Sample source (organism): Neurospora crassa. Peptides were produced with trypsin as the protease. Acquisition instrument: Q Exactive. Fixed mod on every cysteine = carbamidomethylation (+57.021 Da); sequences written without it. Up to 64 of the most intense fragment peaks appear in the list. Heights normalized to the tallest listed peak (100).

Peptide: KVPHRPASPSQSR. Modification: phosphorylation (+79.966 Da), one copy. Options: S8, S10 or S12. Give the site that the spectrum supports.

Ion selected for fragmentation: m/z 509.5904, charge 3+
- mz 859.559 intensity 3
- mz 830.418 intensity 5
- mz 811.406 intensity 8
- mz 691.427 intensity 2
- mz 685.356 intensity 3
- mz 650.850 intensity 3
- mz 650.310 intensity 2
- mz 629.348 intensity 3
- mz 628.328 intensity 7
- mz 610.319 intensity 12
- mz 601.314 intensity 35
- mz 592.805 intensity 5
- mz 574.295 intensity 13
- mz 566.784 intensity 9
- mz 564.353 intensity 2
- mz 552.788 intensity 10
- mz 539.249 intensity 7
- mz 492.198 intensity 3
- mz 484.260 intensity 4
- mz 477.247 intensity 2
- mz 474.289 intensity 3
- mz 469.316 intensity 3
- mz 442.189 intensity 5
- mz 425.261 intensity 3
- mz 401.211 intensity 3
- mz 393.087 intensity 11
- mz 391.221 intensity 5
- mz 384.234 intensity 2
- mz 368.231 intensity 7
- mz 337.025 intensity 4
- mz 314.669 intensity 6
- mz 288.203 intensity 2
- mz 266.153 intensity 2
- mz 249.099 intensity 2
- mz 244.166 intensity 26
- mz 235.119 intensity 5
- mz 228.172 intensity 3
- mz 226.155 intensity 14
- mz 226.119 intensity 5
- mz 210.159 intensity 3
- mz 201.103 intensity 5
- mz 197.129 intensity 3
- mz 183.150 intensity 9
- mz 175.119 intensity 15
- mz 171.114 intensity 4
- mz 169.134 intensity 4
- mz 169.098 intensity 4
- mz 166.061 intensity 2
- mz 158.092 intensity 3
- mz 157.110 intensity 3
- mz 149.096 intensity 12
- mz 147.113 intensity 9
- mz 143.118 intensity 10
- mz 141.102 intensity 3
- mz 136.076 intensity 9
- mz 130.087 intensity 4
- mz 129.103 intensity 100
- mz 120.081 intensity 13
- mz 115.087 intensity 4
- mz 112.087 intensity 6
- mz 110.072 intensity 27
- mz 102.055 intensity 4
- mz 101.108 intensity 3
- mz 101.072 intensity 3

S8 fits y4 at 477.247 and y5 at 574.295; the alternative, S10, fails to. ion(s): y4 at 477.247 and y5 at 574.295 | fits: S8 | does not fit: S12. Position of the modification: S8. Written out: KVPHRPAS[Phospho]PSQSR.

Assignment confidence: 0.99
Matched peaks: y11-H3PO4++ at 601.314, imm(H) at 110.072, y1 at 175.119, y5 at 574.295, y10-H3PO4++ at 552.788, y8-H3PO4 at 811.406, imm(R-NH3) at 112.087, internal PHR at 391.221, y9-H3PO4++ at 484.260, a1 at 101.108, b2 at 228.172, y1-H2O at 157.110, y12-H3PO4++ at 650.850, internal RPAS[Phospho] at 492.198, b2-H2O at 210.159, imm(Q) at 101.072, y1-NH3 at 158.092, y4 at 477.247, y11++ at 650.310